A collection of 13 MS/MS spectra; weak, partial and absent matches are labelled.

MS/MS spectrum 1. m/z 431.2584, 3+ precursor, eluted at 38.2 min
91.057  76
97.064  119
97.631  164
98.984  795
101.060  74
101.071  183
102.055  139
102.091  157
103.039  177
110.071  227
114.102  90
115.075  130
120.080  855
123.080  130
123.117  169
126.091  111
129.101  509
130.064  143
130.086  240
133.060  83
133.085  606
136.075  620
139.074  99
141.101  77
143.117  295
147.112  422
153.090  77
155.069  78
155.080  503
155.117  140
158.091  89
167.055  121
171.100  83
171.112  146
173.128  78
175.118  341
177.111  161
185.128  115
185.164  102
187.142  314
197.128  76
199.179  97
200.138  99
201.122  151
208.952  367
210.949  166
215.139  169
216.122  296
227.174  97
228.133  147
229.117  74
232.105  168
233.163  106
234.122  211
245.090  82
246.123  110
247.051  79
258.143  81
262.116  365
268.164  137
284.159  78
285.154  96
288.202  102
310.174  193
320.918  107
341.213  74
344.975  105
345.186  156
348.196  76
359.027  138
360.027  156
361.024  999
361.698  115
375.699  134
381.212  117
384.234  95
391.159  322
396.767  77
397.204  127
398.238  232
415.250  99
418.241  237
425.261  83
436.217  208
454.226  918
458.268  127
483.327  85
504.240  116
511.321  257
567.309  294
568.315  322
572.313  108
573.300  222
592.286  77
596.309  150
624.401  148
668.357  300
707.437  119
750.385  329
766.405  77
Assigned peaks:
y1+ +K	147.112
y2+ +Y	310.174
y3+ +S	397.204
y4+ +G	454.226
y5+ +I	567.309
y5++	284.159
y6+ +T	668.357
b1+ +[+42.0106]-K	171.112
b2+ +N	285.154
b3+ +I	398.238
b4+ +L	511.321
b5+ +L	624.401
y1-H2O+	129.101
y1-NH3+	130.086
y4-H2O+	436.217
b3-NH3+	381.212
b6-H2O+	707.437
a1+	143.117
a4+	483.327
internal IGS	258.143
immonium Y	136.075
What it could be:
#1 [+42.0106]-KNILLTIGSYK: 50%
#2 K[+42.0106]NILLTIGSYK: 35%
Positional isomers that this scan does not fully resolve.
From protein: Multifunctional protein CAD (CAD, P27708)
Residues: 1313-1323

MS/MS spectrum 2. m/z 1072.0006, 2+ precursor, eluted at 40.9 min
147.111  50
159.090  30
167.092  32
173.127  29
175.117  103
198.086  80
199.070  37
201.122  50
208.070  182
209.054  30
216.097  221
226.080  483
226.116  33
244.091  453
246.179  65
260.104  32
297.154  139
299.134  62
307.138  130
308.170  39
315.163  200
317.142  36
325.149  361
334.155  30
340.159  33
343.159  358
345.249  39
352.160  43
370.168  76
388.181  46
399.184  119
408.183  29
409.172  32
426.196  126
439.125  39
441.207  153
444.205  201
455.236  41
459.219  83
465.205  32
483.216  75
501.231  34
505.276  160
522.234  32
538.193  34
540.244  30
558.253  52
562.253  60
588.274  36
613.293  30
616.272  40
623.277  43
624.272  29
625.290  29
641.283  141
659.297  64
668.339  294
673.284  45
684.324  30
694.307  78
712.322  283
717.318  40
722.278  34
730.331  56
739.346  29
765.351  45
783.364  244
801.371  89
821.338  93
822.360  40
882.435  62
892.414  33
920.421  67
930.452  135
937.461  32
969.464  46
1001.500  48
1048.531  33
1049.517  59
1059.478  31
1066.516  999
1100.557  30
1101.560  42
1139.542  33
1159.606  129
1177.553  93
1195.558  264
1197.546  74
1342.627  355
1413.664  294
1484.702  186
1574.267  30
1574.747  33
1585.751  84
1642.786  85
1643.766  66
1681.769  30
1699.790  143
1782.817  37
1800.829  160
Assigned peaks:
y1+ +K	147.111
y2+ +V	246.179
y3+ +V	345.249
y4+ +C[+57.0215]	505.276
y5+ +Y	668.339
y6+ +D	783.364
y7+ +V	882.435
y8+ +S	969.464
y9+ +P	1066.516
y10+ +E	1195.558
y11+ +F	1342.627
y12+ +A	1413.664
y13+ +A	1484.702
y14+ +T	1585.751
y16+ +GG	1699.790
y17+ +T	1800.829
b2+ +[+42.0106]-NS	244.091
b3+ +V	343.159
b4+ +T	444.205
b5+ +G	501.231
b6+ +G	558.253
b7+ +T	659.297
b8+ +A	730.331
b9+ +A	801.371
y6-H2O+	765.351
y10-H2O+	1177.553
y16-H2O+	1681.769
y17-H2O+	1782.817
y17-NH3++	892.414
b2-H2O+	226.080
b3-H2O+	325.149
b4-H2O+	426.196
b5-H2O+	483.216
b6-H2O+	540.244
b7-H2O+	641.283
b8-H2O+	712.322
b11-H2O+	1059.478
a2+	216.097
a3+	315.163
internal VT-CO	173.127
internal VT	201.122
internal C[+57.0215]V	260.104
internal TGGT	317.142
internal PSVD	399.184
internal DYC[+57.0215]	439.125
internal YC[+57.0215]VV	522.234
internal VDYC[+57.0215]	538.193
internal PSVDYC[+57.0215]	722.278
What it could be:
#1 [+42.0106]-NSVTGGTAAFEPSVDYC[+57.0215]VVK: 90%
Formula: C93H143N23O33S
Monoisotopic mass: 2141.9939 Da
Mass error: -3.4 ppm
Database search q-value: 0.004
From protein: Multifunctional protein CAD (CAD, P27708)
Residues: 720-739
Order taken from the database: N1-S2

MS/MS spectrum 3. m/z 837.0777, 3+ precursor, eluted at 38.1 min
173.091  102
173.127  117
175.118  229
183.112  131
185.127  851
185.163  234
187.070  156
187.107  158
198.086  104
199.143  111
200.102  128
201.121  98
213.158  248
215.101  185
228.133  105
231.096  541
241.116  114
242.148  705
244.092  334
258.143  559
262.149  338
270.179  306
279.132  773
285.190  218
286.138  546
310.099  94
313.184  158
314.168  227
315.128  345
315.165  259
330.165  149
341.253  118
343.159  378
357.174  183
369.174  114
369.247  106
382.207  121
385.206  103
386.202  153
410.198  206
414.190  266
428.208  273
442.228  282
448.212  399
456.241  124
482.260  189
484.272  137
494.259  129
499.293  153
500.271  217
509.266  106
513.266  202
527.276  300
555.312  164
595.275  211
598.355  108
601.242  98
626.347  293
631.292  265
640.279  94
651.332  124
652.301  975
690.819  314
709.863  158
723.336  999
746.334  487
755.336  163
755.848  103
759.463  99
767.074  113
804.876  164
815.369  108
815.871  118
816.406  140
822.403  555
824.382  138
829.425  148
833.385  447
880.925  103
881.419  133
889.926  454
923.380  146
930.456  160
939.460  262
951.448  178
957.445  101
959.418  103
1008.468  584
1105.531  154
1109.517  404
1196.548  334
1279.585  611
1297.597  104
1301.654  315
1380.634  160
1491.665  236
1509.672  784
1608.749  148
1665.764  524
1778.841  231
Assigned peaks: none made
What it could be: unknown

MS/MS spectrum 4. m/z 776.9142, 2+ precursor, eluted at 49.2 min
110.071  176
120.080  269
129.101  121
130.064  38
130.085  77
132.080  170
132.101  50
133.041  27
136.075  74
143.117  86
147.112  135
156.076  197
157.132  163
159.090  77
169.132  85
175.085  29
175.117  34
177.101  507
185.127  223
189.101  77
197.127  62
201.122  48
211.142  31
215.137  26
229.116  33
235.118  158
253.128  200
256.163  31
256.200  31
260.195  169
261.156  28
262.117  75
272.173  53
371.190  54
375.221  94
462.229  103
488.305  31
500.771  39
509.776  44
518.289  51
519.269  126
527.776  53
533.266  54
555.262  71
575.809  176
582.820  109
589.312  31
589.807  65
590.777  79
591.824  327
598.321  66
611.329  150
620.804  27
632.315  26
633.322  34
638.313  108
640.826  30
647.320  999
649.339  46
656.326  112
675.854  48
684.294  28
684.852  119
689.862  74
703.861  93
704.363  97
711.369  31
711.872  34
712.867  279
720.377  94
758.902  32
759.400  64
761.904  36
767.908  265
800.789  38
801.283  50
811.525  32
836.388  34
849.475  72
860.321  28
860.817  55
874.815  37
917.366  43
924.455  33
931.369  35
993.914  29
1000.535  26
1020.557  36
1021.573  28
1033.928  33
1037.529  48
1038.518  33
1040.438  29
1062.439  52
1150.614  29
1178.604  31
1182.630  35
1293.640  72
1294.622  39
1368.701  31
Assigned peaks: none made
What it could be: none found

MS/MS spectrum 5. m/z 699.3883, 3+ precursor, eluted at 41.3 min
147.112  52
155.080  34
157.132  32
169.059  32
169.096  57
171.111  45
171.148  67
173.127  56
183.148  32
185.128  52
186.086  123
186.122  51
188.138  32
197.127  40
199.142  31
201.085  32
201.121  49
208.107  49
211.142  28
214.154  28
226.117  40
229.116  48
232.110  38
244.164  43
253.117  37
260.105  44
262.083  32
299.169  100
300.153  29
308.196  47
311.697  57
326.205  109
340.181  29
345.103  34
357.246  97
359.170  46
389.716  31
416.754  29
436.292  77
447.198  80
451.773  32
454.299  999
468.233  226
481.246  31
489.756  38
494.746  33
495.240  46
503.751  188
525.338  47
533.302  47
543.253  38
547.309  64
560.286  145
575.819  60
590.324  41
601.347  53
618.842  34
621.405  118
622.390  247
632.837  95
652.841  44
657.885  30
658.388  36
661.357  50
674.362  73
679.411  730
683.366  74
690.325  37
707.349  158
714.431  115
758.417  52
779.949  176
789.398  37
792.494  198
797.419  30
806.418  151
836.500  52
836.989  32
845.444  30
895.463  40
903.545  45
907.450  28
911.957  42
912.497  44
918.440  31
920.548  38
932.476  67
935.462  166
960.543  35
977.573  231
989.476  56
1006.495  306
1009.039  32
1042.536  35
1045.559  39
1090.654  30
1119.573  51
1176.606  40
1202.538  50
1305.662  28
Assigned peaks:
y1+ +K	147.112
y3+ +PL	357.246
y4+ +P	454.299
y5+ +A	525.338
y6+ +P	622.390
y6++	311.697
y7+ +G	679.411
y8+ +I	792.494
y9+ +Q	920.548
y10+ +G	977.573
y11+ +L	1090.654
b2+ +C[+57.0215]T	262.083
b3+ +K[+57.0215]	447.198
b4+ +L	560.286
b5+ +F	707.349
b6+ +V	806.418
b7+ +E	935.462
b7++	468.233
b8+ +A	1006.495
b8++	503.751
b9+ +L	1119.573
b10+ +G	1176.606
b11++ +Q	652.841
y4-H2O+	436.292
y10-NH3+	960.543
b4-NH3+	543.253
b5-NH3+	690.325
b6-NH3+	789.398
b7-NH3+	918.440
b8-NH3+	989.476
b8-H2O++	494.746
b8-NH3++	495.240
internal GP	155.080
internal AL-CO	157.132
internal PA	169.096
internal LG	171.111
internal PL-CO	183.148
internal AL	185.128
internal GQ	186.086
internal EA	201.085
internal VE-CO	201.121
internal PL	211.142
internal GPA	226.117
internal VE	229.116
internal LGQ	299.169
internal VEA	300.153
internal PPL	308.196
What it could be:
#1 C[+57.0215]TK[+57.0215]LFVEALGQIGPAPPLK: 60%
#2 [+57.0215]-C[+57.0215]TKLFVEALGQIGPAPPLK: 30%
Positional isomers that this scan does not fully resolve.
From protein: Multifunctional protein CAD (CAD, P27708)
Residues: 1432-1450

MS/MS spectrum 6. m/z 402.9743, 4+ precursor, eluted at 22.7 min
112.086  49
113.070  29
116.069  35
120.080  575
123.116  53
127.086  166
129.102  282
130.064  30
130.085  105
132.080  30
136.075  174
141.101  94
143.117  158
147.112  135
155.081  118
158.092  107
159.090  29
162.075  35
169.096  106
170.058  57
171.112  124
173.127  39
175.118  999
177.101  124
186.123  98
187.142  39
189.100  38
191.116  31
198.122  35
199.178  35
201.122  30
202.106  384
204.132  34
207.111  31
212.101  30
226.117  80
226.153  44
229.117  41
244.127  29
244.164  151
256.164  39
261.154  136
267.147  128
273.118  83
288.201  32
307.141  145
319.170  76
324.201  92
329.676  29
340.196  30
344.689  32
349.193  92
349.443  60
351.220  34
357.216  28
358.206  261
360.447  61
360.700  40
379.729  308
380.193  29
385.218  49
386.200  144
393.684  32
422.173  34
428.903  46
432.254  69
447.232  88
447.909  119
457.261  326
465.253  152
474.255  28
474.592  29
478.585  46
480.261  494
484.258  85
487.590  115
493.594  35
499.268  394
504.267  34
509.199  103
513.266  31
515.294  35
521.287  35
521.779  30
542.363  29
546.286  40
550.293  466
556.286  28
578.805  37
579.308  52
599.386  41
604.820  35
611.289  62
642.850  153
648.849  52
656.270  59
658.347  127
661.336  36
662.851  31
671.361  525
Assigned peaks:
y1+ +R	175.118
y3+ +GS	319.170
y4+ +L	432.254
y6+ +PE	658.347
y6++	329.676
y8++ +VR	457.261
y9++ +E	521.779
y10++ +G	550.293
y11++ +K[+57.0215]	642.850
y11+++	428.903
y12++ +G	671.361
y12+++	447.909
y13+++ +P	480.261
y13++++	360.447
y14+++ +G	499.268
b2+ +LG	171.112
y1-NH3+	158.092
y9-NH3++	513.266
y12-NH3++	662.851
a2+	143.117
internal GPG	212.101
internal PGK[+57.0215]	340.196
internal EVR	385.218
immonium R-NH3	112.086
y13++++ iso1	360.700
What it could be:
#1 LGPGK[+57.0215]GEVRPELGSR: 50%
#2 LGPGKGE[+57.0215]VRPELGSR: 15%
#3 [+57.0215]-LGPGKGEVRPELGSR: 10%
Positional isomers that this scan does not fully resolve.

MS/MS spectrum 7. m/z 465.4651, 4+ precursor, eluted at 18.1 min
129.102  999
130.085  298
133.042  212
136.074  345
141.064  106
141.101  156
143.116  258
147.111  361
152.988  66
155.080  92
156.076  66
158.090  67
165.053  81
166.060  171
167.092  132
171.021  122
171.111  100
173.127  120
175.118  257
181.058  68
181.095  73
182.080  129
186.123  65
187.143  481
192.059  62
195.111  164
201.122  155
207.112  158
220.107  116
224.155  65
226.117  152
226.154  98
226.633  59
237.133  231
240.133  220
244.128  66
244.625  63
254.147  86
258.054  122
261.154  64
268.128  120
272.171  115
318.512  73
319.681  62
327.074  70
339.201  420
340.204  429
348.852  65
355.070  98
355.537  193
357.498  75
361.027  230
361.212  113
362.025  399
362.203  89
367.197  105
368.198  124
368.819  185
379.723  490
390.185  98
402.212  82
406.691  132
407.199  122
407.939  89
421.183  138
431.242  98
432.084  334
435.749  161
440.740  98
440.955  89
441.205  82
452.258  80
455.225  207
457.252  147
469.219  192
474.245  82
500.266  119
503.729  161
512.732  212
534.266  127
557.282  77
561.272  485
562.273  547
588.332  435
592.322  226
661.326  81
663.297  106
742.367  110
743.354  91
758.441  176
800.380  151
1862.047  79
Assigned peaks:
y1+ +K	147.111
y2+ +N	261.154
y3+ +C[+57.0215]	421.183
y4+ +L	534.266
b2+ +VH	237.133
b7+	743.354
b8++ +H[+57.0215]	469.219
y1-H2O+	129.102
y1-NH3+	130.085
y2-NH3+	244.128
immonium C(cam)	133.042
What it could be:
#1 VHSQGPHH[+57.0215]VC[+57.0215]ELC[+57.0215]NK: 25%
#2 VHSQGPH[+57.0215]HVC[+57.0215]ELC[+57.0215]NK: 10%
Positional isomers that this scan does not fully resolve.

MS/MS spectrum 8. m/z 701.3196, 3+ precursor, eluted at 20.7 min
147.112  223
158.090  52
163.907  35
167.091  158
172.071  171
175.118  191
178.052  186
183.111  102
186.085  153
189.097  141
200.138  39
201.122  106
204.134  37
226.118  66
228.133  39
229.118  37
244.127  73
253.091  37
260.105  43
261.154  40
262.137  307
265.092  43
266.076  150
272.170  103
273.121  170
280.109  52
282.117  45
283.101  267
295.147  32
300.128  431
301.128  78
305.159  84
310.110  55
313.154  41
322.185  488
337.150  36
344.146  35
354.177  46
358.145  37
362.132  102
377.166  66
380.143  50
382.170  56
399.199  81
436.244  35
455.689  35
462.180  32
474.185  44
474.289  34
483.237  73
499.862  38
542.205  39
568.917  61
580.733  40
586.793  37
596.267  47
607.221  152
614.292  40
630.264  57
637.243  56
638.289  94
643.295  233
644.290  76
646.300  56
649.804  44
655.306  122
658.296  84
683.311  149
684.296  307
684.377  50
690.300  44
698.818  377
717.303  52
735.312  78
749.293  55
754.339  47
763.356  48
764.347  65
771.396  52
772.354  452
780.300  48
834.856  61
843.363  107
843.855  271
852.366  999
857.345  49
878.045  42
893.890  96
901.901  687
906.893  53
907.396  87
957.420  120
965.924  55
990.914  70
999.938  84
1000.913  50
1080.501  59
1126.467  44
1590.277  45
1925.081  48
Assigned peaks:
y1+ +R	175.118
y2+ +P	272.170
y5+ +PC[+57.0215]N	643.295
y6+ +K	771.396
y7++ +H[+57.0215]	483.237
y8+ +D	1080.501
y10++ +TQ	655.306
y11++ +S	698.818
y12++ +F	772.354
y13++ +C[+57.0215]	852.366
y14++ +V	901.901
y15++ +Q	965.924
y15+++	644.290
b2+ +NG	172.071
b3+ +Q	300.128
b4+ +V	399.199
y1-NH3+	158.090
y9-NH3++	596.267
y10-H2O++	646.300
y11-NH3++	690.300
y12-H2O++	763.356
y13-H2O++	843.363
y13-NH3++	843.855
y15-NH3++	957.420
b3-H2O+	282.117
b3-NH3+	283.101
b4-NH3+	382.170
b5-NH3+	542.205
internal GQ	186.085
internal QV-CO	200.138
internal QV	228.133
internal VC[+57.0215]	260.105
What it could be:
#1 NGQVC[+57.0215]FSTQDH[+57.0215]KPC[+57.0215]NPR: 85%
Formula: C85H132N30O29S2
Monoisotopic mass: 2100.9218 Da
Mass error: +7.2 ppm
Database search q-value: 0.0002
From protein: Protein phosphatase 1B (PPM1B, O75688)
Residues: 159-175
Order taken from the database: N1-G2, T8-Q9, P13-N15

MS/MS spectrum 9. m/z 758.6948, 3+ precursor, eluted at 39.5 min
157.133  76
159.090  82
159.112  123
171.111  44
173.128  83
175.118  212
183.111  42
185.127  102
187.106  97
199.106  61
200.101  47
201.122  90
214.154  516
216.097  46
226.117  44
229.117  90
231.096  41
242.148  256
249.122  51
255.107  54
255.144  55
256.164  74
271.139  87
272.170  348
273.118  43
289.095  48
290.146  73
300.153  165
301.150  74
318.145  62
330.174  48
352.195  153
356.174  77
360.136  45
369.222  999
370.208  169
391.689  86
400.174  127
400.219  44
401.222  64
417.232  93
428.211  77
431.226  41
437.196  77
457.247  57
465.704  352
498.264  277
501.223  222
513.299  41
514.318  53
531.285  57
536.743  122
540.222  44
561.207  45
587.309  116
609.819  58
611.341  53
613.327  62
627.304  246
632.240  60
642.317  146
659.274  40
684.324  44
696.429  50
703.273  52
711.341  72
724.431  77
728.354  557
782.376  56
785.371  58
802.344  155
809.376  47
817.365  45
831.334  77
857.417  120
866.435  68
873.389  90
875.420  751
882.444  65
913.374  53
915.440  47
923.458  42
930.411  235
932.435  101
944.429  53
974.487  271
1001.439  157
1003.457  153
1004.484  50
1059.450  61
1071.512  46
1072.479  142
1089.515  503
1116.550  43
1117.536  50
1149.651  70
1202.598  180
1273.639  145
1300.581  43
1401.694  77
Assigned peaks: none made
What it could be: unassigned

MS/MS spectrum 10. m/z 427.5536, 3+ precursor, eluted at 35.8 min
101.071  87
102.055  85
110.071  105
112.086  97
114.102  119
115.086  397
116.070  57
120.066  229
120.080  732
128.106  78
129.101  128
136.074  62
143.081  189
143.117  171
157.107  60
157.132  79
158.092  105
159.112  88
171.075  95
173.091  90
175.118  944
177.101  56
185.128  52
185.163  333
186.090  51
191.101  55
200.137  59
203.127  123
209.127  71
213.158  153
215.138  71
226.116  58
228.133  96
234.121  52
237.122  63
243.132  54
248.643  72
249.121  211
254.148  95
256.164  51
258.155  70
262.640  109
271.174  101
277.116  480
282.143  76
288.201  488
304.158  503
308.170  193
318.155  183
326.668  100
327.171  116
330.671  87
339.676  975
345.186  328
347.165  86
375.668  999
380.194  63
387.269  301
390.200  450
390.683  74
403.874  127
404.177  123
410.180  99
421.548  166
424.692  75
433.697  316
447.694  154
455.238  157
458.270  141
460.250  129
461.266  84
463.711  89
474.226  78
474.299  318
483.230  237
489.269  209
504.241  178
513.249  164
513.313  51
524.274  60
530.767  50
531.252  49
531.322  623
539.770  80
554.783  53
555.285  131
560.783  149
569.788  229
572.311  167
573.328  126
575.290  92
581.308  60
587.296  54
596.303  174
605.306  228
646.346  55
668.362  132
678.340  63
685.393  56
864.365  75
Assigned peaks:
y1+ +R	175.118
y2+ +L	288.201
y3+ +V	387.269
y4+ +S	474.299
y5+ +G	531.322
y6+ +D	646.346
y8++ +LE[+37.9469]	463.711
y9++ +V	513.249
y10++ +L	569.788
y10+++	380.194
y11++ +A	605.306
y11+++	403.874
b2+ +AA	143.081
b3+ +L	256.164
y1-H2O+	157.107
y1-NH3+	158.092
y2-NH3+	271.174
y5-H2O+	513.313
y9-H2O++	504.241
y10-H2O++	560.783
y11-H2O++	596.303
a2+	115.086
precursor-H2O+++	421.548
immonium R-NH3	112.086
What it could be:
#1 AALVLEDGSVLR with a calcium ion in place of two protons (+37.947 Da) (unlocalised): 90%
From protein: Multifunctional protein CAD (CAD, P27708)
Residues: 2-13

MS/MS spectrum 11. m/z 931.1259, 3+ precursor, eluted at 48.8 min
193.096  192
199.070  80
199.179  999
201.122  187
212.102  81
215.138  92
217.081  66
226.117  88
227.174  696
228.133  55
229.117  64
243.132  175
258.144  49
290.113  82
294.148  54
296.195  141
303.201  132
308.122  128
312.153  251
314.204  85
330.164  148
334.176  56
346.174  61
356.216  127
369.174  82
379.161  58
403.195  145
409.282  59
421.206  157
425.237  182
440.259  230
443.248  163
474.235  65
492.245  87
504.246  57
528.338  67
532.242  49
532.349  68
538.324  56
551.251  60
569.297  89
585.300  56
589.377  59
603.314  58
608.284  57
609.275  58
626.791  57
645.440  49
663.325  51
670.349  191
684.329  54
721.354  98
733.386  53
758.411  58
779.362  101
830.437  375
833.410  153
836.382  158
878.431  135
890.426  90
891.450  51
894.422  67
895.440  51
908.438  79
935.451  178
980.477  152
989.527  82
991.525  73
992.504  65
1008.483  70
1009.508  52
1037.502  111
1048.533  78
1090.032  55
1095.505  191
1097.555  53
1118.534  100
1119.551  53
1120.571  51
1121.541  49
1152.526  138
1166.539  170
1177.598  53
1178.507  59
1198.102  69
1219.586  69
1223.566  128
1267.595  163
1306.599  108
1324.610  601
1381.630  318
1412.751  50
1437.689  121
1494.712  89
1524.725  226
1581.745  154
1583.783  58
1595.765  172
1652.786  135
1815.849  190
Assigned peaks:
y3+ +GVK	303.201
y4+ +H	440.259
y5+ +E	569.297
y6+ +T	670.349
y7+ +Y	833.410
y8+ +F	980.477
y9+ +D[+57.0215]	1152.526
y10+ +A	1223.566
y11+ +T	1324.610
y12+ +G	1381.630
y13+ +L	1494.712
y14+ +S	1581.745
y15+ +A	1652.786
y16+ +Y	1815.849
y18++ +SL	1008.483
y20++ +GY	1118.534
b2+ +LL	227.174
b3+ +E	356.216
b4+ +S	443.248
y11-H2O+	1306.599
b4-H2O+	425.237
b5-H2O+	538.324
b7-H2O+	758.411
a2+	199.179
internal ES-H2O	199.070
internal SL	201.122
internal LE-CO	215.138
internal ES	217.081
internal LE	243.132
internal SLG	258.144
internal GYS-H2O	290.113
internal GYS	308.122
internal LES-H2O	312.153
internal LES	330.164
internal LGY	334.176
internal SLGY	421.206
What it could be:
#1 LLESLGYSLYASLGTAD[+57.0215]FYTEHGVK: 25%

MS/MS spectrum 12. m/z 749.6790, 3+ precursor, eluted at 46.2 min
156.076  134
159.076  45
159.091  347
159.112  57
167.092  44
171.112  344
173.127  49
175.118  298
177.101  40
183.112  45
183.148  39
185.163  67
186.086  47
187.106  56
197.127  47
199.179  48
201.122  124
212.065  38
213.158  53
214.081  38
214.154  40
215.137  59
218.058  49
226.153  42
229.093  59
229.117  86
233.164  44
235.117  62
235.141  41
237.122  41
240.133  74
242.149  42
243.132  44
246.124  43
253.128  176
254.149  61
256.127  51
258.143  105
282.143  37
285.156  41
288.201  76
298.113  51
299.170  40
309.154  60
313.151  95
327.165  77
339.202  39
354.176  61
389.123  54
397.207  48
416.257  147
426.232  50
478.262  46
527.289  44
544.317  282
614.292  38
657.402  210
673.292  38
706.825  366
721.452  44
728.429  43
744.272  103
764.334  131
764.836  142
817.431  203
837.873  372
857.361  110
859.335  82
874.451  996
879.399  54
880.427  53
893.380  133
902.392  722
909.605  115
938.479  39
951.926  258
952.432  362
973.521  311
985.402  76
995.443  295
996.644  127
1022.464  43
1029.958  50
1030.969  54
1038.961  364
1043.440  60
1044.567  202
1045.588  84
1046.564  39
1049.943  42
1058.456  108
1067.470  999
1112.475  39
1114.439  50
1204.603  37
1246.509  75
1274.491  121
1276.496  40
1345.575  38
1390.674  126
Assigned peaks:
y1+ +R	175.118
y2+ +L	288.201
y3+ +Q	416.257
y4+ +Q	544.317
y5+ +I	657.402
y6+ +C[+57.0215]	817.431
y7+ +G	874.451
y8+ +V	973.521
y11+ +WC[+57.0215]A	1390.674
y12++ +D[+21.9819]	764.334
y13++ +F	837.873
y14++ +E	902.392
y15++ +V	951.926
y16++ +S	995.443
y17++ +S	1038.961
y18++ +G	1067.470
b2+ +IG	171.112
b3+ +S	258.143
b8+	857.361
b9+ +W	1043.440
y4-NH3+	527.289
y14-H2O++	893.380
y17-H2O++	1029.958
y18-H2O++	1058.456
b3-H2O+	240.133
b4-H2O+	327.165
b5-H2O+	426.232
internal SV-CO	159.112
internal SV	187.106
internal VE-CO	201.122
internal IQ-CO	214.154
internal GC[+57.0215]	218.058
internal VE	229.117
internal IQ	242.149
immonium W	159.091
y12++ iso1	764.836
y15++ iso1	952.432
What it could be:
#1 IGSSVEFDWC[+57.0215]AVGC[+57.0215]IQQLR + a sodium ion in place of a proton (+21.982 Da) (site open): 90%
From protein: Multifunctional protein CAD (CAD, P27708)
Residues: 945-963

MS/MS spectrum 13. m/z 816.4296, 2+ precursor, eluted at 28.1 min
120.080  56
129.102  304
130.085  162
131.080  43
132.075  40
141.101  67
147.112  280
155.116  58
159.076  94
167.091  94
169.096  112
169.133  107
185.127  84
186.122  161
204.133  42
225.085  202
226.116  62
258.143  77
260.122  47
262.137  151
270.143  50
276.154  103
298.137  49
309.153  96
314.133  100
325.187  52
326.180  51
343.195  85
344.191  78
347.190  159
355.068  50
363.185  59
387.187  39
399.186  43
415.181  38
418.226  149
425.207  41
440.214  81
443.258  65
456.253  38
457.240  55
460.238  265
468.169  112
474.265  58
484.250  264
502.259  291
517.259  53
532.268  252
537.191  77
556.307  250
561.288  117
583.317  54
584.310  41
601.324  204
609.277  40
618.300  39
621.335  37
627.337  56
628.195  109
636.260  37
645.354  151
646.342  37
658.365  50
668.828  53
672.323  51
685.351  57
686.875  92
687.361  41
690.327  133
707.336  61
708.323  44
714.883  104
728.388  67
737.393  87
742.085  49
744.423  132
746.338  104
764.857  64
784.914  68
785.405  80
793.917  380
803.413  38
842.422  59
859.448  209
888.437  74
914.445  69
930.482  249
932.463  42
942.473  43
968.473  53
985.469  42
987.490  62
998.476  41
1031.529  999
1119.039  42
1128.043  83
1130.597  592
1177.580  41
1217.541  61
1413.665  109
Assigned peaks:
y1+ +K	147.112
y2+ +E	276.154
y3+ +A	347.190
y4+ +A	418.226
y5+ +N	532.268
y6+ +I	645.354
y7+ +V	744.423
y8+ +D	859.448
y9+ +A	930.482
y10+ +T	1031.529
y11+ +V	1130.597
y13++ +TK[+114.0317]	737.393
b2+ +SA	159.076
b3+ +T	260.122
b8+	888.437
b9+ +V	987.490
y1-H2O+	129.102
y1-NH3+	130.085
y2-H2O+	258.143
y6-H2O+	627.337
y8-NH3+	842.422
y13-H2O++	728.388
a2+	131.080
internal VTAD	387.187
What it could be:
#1 SATK[+114.0317]VTADVINAAEK: 90%
Formula: C69H118N18O27
Monoisotopic mass: 1630.8414 Da
Mass error: +2.0 ppm
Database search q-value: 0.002
From protein: D-3-phosphoglycerate dehydrogenase (PHGDH, O43175)
Residues: 55-69
Order taken from the database: S1-A2

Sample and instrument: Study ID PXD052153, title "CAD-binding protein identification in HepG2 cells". The sample material stems from Homo sapiens. The study asks how CAD (trifunctional carbamoyl-phosphate synthase, aspartate transcarbamoylase, dihydroorotase) promotes cancer cell proliferation. FLAG-tagged CAD was affinity-purified from stably expressing HepG2 cells, and co-purifying proteins were identified by tandem mass spectrometry. Sample details: strain: HepG2; material: cell lysate; genotype: stable expression of FLAG-tagged CAD; treatment: pull-down with bait FLAG-CAD; extract: anti-FLAG M2 affinity purification, on-bead tryptic digest. The proteins had been digested by trypsin. Data were collected with HCD fragmentation on Q Exactive.